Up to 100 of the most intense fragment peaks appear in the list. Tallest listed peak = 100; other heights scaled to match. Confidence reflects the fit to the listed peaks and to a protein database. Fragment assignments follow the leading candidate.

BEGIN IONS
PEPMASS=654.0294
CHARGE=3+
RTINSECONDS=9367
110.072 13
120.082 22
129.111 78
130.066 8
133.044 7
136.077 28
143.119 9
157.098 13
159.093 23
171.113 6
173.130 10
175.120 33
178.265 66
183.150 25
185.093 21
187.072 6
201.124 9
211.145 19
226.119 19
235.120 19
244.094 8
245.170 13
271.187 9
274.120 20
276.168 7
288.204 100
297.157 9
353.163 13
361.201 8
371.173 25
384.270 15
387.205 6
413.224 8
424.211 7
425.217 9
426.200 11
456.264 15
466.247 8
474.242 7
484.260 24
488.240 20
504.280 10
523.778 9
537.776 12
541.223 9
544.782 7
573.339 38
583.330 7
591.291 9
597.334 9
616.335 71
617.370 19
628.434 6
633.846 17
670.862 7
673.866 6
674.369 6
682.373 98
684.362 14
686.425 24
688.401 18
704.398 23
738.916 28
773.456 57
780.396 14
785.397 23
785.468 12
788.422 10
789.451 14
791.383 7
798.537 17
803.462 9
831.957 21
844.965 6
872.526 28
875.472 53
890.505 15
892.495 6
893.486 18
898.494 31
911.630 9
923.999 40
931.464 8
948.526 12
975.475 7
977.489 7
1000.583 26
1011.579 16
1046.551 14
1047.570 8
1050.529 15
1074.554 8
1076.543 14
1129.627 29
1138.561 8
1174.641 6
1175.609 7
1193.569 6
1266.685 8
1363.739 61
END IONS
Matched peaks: y1 175.120 | y2 288.204 | y5 573.339 | y6 686.425 | y7 773.456 | y8 872.526 | y9 1000.583 | y10 1129.627 | y11 1266.685 | y11++ 633.846 | y12 1363.739 | y12++ 682.373 | y13++ 738.916 | y14++ 831.957 | y15++ 875.472 | y16++ 923.999 | y16+++ 616.335 | b2 211.145 | b4 484.260 | b9++ 544.782 | b16++ 893.486 | y12-NH3++ 673.866 | b4-H2O 466.247 | a2 183.150 | a4 456.264 | int(LG-CO) 143.119 | int(PS-CO) 157.098 | int(LG) 171.113 | int(SL-CO) 173.130 | int(PS) 185.093 | int(SL) 201.124 | int(PH) 235.120 | int(SW) 274.120 | int(PSW-H2O) 353.163 | int(PSW) 371.173 | int(SWL) 387.205 | int(PHEQV) 591.291 | imm(H) 110.072 | imm(W) 159.093 | y12-NH3++ isotope 674.369
Possible sequences: {"IPSWLPHEQVSLGLDLR": "toss-up", "LPSWLPHEQVSLGLDLR": "long shot"}
Mass alone cannot separate the I and L versions.
Precursor neutral mass: 1959.066 Da

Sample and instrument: Sample from Rhizobium etli CFN 42. Sample conditions: strain: CFN42; material: bacteroids from root nodules; setting: symbiosis with Phaseolus vulgaris; time: 18 days post-inoculation. Digestion: trypsin. Run on LTQ, fragmented with HCD.